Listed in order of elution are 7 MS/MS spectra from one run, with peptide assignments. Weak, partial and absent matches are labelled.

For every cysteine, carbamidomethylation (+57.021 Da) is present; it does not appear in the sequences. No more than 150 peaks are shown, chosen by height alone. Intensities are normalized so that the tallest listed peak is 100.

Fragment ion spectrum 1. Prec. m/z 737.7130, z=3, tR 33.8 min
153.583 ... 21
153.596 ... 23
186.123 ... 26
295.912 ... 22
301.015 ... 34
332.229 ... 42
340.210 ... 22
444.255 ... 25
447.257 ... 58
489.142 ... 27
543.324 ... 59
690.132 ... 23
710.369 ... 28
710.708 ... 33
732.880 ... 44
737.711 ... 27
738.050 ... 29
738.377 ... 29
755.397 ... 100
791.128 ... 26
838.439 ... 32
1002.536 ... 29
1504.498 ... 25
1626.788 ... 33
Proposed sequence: RSTVVPDM(+15.99)IGHTFAVHN(+0.98)GKK (75%)
Peak labels:
y3: 332.229
y4: 447.257
y9: 1002.536
b4: 444.255
b5: 543.324
b7: 755.397
b8-CH4SO: 838.439
precursor³⁺: 737.711
internal GK: 186.123
precursor³⁺ M+1: 738.050

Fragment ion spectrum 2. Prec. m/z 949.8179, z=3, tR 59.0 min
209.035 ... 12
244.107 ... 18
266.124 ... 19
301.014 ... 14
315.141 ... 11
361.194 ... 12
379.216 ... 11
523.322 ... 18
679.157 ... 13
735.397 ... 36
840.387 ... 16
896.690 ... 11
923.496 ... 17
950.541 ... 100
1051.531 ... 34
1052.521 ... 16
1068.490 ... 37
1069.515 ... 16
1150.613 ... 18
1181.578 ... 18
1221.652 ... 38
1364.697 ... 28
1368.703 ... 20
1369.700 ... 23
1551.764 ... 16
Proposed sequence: HQLTSGDTVEILTSPNQTPHKDWLK picked at isotope +2 (80%) / HQLTSGDTVEILTSPN(+0.98)QTPHKDWLK picked at isotope +1 (5%)
Species: Nitrospira moscoviensis
Peak labels (first sequence):
y7: 923.496
y13: 1551.764
b2: 266.124
b3: 379.216
b8: 840.387
b10: 1068.490
b11: 1181.578
b3-H2O: 361.194

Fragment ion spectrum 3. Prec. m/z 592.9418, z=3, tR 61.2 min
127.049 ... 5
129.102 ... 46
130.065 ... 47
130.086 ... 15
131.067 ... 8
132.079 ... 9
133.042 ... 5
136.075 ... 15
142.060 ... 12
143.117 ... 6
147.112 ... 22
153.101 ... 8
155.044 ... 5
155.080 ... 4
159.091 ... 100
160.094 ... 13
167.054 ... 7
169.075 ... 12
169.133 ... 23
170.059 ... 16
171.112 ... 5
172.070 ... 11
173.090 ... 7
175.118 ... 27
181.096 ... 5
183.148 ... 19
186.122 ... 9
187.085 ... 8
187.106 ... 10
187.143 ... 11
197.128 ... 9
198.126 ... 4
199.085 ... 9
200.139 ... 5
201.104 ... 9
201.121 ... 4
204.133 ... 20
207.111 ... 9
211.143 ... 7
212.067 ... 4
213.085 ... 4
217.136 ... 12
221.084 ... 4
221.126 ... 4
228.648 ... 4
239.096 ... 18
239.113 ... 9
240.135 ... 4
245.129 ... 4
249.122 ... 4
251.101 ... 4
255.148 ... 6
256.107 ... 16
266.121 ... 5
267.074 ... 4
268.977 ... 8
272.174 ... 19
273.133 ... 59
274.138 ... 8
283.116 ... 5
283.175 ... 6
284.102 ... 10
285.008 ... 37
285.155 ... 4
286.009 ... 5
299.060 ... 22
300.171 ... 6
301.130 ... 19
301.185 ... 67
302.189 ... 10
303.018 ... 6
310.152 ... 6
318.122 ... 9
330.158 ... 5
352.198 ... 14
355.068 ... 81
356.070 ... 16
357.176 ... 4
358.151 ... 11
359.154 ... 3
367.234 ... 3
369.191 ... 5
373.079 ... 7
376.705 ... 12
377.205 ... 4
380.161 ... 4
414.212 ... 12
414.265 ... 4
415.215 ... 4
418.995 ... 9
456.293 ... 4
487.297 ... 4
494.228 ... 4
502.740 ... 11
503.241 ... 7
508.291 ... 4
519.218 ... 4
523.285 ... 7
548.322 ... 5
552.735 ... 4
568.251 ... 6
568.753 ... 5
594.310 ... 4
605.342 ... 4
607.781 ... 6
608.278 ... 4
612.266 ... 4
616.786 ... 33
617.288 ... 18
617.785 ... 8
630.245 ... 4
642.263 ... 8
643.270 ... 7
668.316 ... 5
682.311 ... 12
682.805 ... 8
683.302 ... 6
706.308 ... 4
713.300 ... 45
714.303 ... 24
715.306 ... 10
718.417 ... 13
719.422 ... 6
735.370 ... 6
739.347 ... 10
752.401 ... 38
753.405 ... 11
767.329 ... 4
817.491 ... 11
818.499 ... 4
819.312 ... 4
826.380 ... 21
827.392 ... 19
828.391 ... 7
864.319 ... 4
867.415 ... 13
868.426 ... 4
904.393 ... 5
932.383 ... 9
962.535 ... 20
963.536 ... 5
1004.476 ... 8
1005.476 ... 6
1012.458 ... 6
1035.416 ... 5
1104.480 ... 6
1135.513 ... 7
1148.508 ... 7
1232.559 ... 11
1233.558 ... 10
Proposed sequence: NWLMPMHQTDSLPGK with a sodium ion in place of a proton (+21.982 Da); the site is not settled (90%)
Peak labels:
y1: 147.112
y2: 204.133
y3: 301.185
y4: 414.265
y8: 867.415
y9: 1004.476
y9²⁺: 502.740
y10: 1135.513
y11: 1232.559
y11²⁺: 616.786
y12²⁺: 682.311
b2: 301.130
b3: 414.212
y1-H2O: 129.102
y1-NH3: 130.086
y2-H2O: 186.122
y2-NH3: 187.106
y3-H2O: 283.175
y9-NH3²⁺: 494.228
y11-H2O²⁺: 607.781
b2-H2O: 283.116
b2-NH3: 284.102
b10-NH3²⁺: 630.245
a2: 273.133
imm W: 159.091
imm W M+1: 160.094
a2 M+1: 274.138
y3 M+1: 302.189
b3 M+1: 415.215
y9²⁺ M+1: 503.241
y11-H2O²⁺ M+1: 608.278
y11²⁺ M+1: 617.288
y11²⁺ M+2: 617.785
y8 M+1: 868.426
y9 M+1: 1005.476
y11 M+1: 1233.558

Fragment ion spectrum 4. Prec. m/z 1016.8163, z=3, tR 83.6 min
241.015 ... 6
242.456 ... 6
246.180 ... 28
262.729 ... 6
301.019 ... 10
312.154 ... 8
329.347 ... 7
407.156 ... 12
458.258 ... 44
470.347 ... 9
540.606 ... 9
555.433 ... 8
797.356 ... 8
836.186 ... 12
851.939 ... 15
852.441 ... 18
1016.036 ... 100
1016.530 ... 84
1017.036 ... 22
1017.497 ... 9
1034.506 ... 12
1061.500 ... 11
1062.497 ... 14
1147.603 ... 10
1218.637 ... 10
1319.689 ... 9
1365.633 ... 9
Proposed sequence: YERPYSPPAYQDM(+15.99)LTALNYDALPDVK picked at isotope +2 (85%)
Theoretical neutral mass: 3045.4430 Da
Species: Nitrospira moscoviensis
Peak labels:
y2: 246.180
y4: 458.258
y9: 1034.506
y10: 1147.603
y11: 1218.637
y12: 1319.689
b9: 1061.500
internal PDV: 312.154
internal YQD: 407.156
b9 M+1: 1062.497

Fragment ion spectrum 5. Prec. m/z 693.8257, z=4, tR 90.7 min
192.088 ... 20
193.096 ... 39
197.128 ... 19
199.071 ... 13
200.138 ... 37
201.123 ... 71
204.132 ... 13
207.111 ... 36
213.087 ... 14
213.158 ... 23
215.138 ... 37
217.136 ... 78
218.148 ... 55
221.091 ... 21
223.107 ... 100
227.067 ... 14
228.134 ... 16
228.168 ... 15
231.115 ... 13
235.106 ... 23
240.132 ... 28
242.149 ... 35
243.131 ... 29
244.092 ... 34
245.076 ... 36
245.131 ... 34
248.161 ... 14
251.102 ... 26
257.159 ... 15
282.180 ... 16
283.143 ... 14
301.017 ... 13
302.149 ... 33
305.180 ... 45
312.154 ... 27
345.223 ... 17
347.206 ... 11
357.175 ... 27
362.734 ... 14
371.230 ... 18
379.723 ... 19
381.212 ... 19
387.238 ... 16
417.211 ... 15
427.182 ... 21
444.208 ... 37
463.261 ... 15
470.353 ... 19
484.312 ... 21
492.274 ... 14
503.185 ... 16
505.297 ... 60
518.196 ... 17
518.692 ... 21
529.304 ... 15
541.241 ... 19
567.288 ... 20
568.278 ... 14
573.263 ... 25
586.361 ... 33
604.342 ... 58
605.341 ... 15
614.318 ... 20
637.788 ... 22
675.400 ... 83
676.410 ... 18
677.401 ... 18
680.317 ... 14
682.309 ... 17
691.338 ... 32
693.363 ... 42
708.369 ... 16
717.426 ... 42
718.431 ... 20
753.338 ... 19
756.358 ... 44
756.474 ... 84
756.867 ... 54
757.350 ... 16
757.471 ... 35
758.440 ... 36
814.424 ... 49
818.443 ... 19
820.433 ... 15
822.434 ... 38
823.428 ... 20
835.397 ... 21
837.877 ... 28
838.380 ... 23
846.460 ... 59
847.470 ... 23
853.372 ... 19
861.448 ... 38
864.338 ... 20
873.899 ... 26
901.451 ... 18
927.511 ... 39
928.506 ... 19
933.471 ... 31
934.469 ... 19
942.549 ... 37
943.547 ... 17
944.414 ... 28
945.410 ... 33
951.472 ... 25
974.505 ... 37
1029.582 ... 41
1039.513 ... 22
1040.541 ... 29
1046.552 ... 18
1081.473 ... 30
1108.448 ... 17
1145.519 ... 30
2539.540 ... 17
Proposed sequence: AKQFTDLGYAYSETLHFDDWYAK picked at isotope +3 (99%)
Theoretical neutral mass: 2768.2758 Da
Species: Nitrospira moscoviensis
Peak labels:
y2: 218.148
y3: 381.212
y4: 567.288
y5: 682.309
y7: 944.414
y8: 1081.473
y8²⁺: 541.241
y12²⁺: 756.358
y13²⁺: 837.877
b2: 200.138
b6: 691.338
b8: 861.448
y2-NH3: 201.123
y13²⁺ M+1: 838.380
y7 M+1: 945.410

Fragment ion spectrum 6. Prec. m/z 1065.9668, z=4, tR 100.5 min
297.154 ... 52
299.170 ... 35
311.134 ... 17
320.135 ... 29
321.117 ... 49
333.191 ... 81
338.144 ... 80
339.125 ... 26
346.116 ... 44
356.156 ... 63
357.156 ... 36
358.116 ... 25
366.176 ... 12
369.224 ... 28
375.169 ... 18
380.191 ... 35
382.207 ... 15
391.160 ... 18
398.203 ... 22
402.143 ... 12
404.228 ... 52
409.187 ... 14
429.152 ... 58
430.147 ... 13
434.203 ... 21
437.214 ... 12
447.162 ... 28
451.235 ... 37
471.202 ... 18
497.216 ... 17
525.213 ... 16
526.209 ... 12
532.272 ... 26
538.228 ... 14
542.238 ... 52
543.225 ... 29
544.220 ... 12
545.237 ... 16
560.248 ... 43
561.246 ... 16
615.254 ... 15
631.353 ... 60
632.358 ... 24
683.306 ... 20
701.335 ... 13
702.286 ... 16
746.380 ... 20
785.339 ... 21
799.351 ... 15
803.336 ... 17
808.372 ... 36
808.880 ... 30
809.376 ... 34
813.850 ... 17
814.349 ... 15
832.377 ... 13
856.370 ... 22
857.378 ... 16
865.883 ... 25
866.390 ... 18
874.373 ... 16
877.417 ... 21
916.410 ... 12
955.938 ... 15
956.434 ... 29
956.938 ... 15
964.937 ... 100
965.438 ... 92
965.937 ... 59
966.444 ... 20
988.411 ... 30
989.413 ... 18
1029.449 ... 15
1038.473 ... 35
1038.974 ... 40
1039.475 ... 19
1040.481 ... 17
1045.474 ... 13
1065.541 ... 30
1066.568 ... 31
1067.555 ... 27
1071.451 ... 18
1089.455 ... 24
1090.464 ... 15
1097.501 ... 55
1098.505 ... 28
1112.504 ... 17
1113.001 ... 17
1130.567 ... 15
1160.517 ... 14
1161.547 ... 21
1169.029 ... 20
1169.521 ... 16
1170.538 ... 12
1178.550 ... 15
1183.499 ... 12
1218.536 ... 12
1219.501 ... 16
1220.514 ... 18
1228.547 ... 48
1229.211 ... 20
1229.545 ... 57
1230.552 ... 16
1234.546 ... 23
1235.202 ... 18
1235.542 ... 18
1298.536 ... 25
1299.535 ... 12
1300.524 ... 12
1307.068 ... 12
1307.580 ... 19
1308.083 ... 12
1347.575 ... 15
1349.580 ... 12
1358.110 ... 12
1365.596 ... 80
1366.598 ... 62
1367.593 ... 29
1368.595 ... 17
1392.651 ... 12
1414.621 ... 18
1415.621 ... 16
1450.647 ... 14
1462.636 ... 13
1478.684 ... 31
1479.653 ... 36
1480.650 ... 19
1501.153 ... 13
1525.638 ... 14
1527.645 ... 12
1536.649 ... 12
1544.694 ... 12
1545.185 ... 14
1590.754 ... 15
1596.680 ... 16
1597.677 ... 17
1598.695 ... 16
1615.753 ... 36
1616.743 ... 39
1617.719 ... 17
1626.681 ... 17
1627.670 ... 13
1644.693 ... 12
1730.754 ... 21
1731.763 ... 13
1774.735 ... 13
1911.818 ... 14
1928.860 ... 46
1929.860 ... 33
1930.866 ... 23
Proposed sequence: ANCTLPGAATGCSTANTFENFFPTN(+0.98)HIHMGYMDVQAWK (98%)
Theoretical neutral mass: 4259.8598 Da
Mass error: -5.1 ppm
Species: Nitrospira moscoviensis
Peak labels:
y2: 333.191
y3: 404.228
y5: 631.353
y6: 746.380
y7: 877.417
y9: 1097.501
y10: 1228.547
y11: 1365.596
y11²⁺: 683.306
y12: 1478.684
y13: 1615.753
y13²⁺: 808.372
y14: 1730.754
y14²⁺: 865.883
y15²⁺: 916.410
y16: 1928.860
y16²⁺: 964.937
y17²⁺: 1038.473
y19²⁺: 1169.029
y21²⁺: 1307.068
y23²⁺: 1414.621
y33³⁺: 1234.546
b3: 346.116
b4: 447.162
b5: 560.248
y11-H2O: 1347.575
y16-NH3: 1911.818
y16-H2O²⁺: 955.938
y16-NH3²⁺: 956.434
y17-H2O²⁺: 1029.449
y19-NH3²⁺: 1160.517
b4-H2O: 429.152
b5-H2O: 542.238
b5-NH3: 543.225
internal PGAA: 297.154
internal VQA: 299.170
internal CTL-H2O: 357.156
internal N(+0.98)HI: 366.176
internal CTL: 375.169
internal FEN: 391.160
internal PGAAT: 398.203
internal NFF: 409.187
internal ANTF: 434.203
internal FENF: 538.228
internal PTN(+0.98)HIH: 701.335
y5 M+1: 632.358
y13²⁺ M+1: 808.880
y13²⁺ M+2: 809.376
y14²⁺ M+1: 866.390
y16-NH3²⁺ M+1: 956.938
y16²⁺ M+1: 965.438
y16²⁺ M+2: 965.937
y16²⁺ M+3: 966.444
y17²⁺ M+1: 1038.974
y17²⁺ M+2: 1039.475
y9 M+1: 1098.505
y10 M+1: 1229.545
y10 M+2: 1230.552
y21²⁺ M+1: 1307.580
y21²⁺ M+2: 1308.083
y11 M+1: 1366.598
y11 M+2: 1367.593
y11 M+3: 1368.595
y13 M+1: 1616.743
y14 M+1: 1731.763
y16 M+1: 1929.860
y16 M+2: 1930.866

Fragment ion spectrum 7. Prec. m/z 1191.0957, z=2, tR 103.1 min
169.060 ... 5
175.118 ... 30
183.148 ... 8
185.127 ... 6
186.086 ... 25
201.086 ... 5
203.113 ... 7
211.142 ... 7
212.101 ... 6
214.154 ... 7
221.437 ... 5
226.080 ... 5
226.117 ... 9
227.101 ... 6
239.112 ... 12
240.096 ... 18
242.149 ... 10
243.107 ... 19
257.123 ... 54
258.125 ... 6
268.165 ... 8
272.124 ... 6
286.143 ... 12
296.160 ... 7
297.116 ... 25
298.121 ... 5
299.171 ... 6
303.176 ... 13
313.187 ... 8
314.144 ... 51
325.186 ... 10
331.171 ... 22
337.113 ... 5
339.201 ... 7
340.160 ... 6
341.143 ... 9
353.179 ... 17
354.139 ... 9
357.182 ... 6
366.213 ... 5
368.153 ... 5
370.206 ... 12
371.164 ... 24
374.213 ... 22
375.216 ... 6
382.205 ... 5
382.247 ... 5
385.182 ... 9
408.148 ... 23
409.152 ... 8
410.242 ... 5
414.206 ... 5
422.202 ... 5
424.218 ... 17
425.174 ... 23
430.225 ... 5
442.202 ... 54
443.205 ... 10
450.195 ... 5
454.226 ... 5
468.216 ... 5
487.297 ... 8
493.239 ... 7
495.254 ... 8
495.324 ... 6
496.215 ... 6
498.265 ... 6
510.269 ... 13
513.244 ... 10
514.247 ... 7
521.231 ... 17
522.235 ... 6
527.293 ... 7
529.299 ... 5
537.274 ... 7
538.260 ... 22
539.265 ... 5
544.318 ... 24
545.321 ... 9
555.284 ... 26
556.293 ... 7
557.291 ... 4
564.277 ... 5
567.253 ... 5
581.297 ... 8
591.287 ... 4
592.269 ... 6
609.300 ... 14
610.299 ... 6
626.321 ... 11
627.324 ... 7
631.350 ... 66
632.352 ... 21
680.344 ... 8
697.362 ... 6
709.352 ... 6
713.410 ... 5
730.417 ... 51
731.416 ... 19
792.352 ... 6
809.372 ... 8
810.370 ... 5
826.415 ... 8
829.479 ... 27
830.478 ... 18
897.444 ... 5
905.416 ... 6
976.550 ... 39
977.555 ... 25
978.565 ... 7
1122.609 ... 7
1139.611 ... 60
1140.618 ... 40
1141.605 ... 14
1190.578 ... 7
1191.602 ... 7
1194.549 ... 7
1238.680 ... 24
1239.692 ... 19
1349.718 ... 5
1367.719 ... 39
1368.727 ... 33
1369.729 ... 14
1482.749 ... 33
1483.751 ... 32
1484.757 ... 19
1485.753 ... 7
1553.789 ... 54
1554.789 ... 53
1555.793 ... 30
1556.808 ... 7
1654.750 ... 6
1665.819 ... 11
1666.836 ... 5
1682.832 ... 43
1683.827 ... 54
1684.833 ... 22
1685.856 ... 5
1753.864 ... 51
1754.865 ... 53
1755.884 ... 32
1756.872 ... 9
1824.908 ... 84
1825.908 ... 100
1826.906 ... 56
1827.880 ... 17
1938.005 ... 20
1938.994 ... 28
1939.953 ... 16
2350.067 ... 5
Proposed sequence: ANQQIAAEADEVYFVVSGLAQR picked at isotope +2 (99%)
Theoretical neutral mass: 2378.1866 Da
Species: Nitrospira moscoviensis
Peak labels:
y1: 175.118
y2: 303.176
y3: 374.213
y4: 487.297
y5: 544.318
y6: 631.350
y7: 730.417
y8: 829.479
y9: 976.550
y10: 1139.611
y11: 1238.680
y12: 1367.719
y13: 1482.749
y14: 1553.789
y15: 1682.832
y16: 1753.864
y17: 1824.908
y18: 1938.005
b2: 186.086
b3: 314.144
b4: 442.202
b5: 555.284
b6: 626.321
b7: 697.362
b9: 897.444
y3-NH3: 357.182
y5-NH3: 527.293
y12-H2O: 1349.718
y15-NH3: 1665.819
b2-NH3: 169.060
b3-NH3: 297.116
b4-NH3: 425.174
b5-H2O: 537.274
b5-NH3: 538.260
b6-NH3: 609.300
b8-NH3: 809.372
a4: 414.206
internal IA: 185.127
internal AE: 201.086
internal QI-CO: 214.154
internal QI: 242.149
internal NQ: 243.107
internal QQ: 257.123
internal AAE: 272.124
internal QIA: 313.187
internal QQI: 370.206
internal NQQ: 371.164
internal QQ M+1: 258.125
b3-NH3 M+1: 298.121
y3 M+1: 375.216
b4 M+1: 443.205
b5-NH3 M+1: 539.265
y5 M+1: 545.321
b5 M+1: 556.293
b5 M+2: 557.291
b6-NH3 M+1: 610.299
b6 M+1: 627.324
y6 M+1: 632.352
y7 M+1: 731.416
b8-NH3 M+1: 810.370
y8 M+1: 830.478
y9 M+1: 977.555
y9 M+2: 978.565
y10 M+1: 1140.618
y11 M+1: 1239.692
y12 M+1: 1368.727
y12 M+2: 1369.729
y13 M+1: 1483.751
y13 M+2: 1484.757
y13 M+3: 1485.753
y14 M+1: 1554.789
y14 M+2: 1555.793
y14 M+3: 1556.808
y15-NH3 M+1: 1666.836
y15 M+1: 1683.827
y15 M+2: 1684.833
y16 M+1: 1754.865
y16 M+2: 1755.884
y16 M+3: 1756.872
y17 M+1: 1825.908
y17 M+2: 1826.906
y18 M+1: 1938.994

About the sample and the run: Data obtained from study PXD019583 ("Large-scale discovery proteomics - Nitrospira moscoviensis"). Species sampled: Nitrospira moscoviensis. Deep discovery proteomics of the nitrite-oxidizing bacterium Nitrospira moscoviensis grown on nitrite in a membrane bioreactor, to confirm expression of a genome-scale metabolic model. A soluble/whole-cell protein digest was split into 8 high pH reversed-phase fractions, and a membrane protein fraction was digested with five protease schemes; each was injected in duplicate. Experimental condition: run type: fraction series; strain: M-1; genome: NZ_CP011801.1; material: cells; medium: NOB mineral salts medium with nitrite; setting: membrane bioreactor, steady state; extract: soluble protein fraction, high pH reversed-phase fractionated; fraction: high pH fraction 6. The proteins had been digested by trypsin. Instrument used: Q Exactive.